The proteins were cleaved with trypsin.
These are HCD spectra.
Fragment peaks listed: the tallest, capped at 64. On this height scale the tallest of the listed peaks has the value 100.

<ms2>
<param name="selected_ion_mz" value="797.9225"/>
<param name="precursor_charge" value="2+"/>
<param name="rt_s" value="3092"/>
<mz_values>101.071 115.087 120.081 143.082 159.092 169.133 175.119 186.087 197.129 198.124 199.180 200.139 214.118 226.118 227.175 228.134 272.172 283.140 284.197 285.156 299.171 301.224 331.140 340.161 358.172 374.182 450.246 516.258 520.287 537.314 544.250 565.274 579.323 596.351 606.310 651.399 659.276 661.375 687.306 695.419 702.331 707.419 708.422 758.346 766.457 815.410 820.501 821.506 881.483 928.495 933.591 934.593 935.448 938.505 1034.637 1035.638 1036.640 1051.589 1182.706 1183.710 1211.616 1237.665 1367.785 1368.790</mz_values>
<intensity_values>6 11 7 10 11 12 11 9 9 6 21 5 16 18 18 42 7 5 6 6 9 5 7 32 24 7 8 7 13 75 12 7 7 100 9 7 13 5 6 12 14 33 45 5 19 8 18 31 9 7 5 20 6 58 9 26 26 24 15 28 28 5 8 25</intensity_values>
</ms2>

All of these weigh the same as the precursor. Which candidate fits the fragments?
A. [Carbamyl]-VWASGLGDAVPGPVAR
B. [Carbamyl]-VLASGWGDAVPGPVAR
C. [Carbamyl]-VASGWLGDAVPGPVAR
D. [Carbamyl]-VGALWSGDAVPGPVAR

Result: C, [Carbamyl]-VASGWLGDAVPGPVAR.

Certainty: good, 85%
Fragment assignments: 596.35 is y6, 938.51 is y10, 340.16 is b4-H2O, 1051.59 is y11, 358.17 is b4, 766.46 is y8, 214.12 is b2, 544.25 is b5, 695.42 is y7, 115.09 is a1, 159.09 is Imm-W, 175.12 is y1, 143.08 is b1, 881.48 is y9, 579.32 is y6-NH3, 331.14 is int. SGW, 516.26 is a5, 283.14 is b3-H2O, 1237.67 is y12